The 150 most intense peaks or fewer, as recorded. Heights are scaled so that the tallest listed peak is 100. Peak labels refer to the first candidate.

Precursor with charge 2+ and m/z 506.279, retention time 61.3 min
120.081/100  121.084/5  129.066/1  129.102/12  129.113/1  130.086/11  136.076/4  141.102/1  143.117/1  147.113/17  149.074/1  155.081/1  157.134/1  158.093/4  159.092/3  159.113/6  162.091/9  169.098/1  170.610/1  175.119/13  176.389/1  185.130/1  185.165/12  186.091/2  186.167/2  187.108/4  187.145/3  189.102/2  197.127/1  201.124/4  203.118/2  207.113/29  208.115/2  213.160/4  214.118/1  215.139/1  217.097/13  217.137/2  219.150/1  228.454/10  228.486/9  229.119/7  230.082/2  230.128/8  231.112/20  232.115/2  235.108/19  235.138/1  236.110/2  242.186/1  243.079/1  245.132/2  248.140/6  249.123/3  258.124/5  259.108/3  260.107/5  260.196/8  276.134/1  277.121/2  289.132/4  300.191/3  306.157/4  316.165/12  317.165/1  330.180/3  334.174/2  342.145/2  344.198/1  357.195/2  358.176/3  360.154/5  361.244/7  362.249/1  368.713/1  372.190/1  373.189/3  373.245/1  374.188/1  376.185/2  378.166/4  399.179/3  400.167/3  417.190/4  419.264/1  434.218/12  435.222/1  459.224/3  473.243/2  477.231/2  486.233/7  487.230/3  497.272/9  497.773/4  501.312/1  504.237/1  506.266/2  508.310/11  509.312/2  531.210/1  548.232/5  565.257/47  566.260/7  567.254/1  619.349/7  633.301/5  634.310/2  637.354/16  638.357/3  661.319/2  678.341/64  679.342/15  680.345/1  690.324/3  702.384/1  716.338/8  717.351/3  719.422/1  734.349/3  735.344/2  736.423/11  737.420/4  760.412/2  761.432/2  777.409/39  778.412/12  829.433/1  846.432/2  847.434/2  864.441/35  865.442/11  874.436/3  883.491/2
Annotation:
mz,ion
147.113,y1
260.196,y2
361.244,y3
508.310,y4
637.354,y5
736.423,y6
368.713,y6++
883.491,y7
276.134,b2
129.102,y1-H2O
130.086,y1-NH3
242.186,y2-H2O
619.349,y5-H2O
258.124,b2-H2O
259.108,b2-NH3
357.195,b3-H2O
358.176,b3-NH3
486.233,b4-H2O
633.301,b5-H2O
734.349,b6-H2O
847.434,b7-H2O
248.140,a2
497.272,parent-H2O++
360.154,int EFT-H2O
376.185,int FVE
378.166,int EFT
477.231,int VEFT
120.081,immonium F
121.084,immonium F isotope
362.249,y3 isotope
497.773,parent-H2O++ isotope
509.312,y4 isotope
634.310,b5-H2O isotope
638.357,y5 isotope
737.420,y6 isotope
Candidate: QFVEFTIK
Conf.: confident, 99%
Other possibilities: none
Mods: none; Backbone bonds with an ion: 7 of 7; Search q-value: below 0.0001; Observed mass: 1010.543 Da
Likely co-fragmented peptide: FSVLMQMR, charge 2, m/z 506.26; its peaks: y1 175.119, b2 235.108, y2 306.157, b3 334.174, y3 434.218, y4 565.257, y5 678.341, y6 777.409, y7 864.441

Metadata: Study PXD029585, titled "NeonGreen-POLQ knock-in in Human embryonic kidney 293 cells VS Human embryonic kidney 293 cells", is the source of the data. Biological source: Homo sapiens. Recorded for this sample: strain: HEK-293T; material: nuclear extract; extract: mNeonGreen-Trap immunoprecipitation. Protein digestion was performed with trypsin. Fragmentation: HCD; instrument: Orbitrap Exploris 480.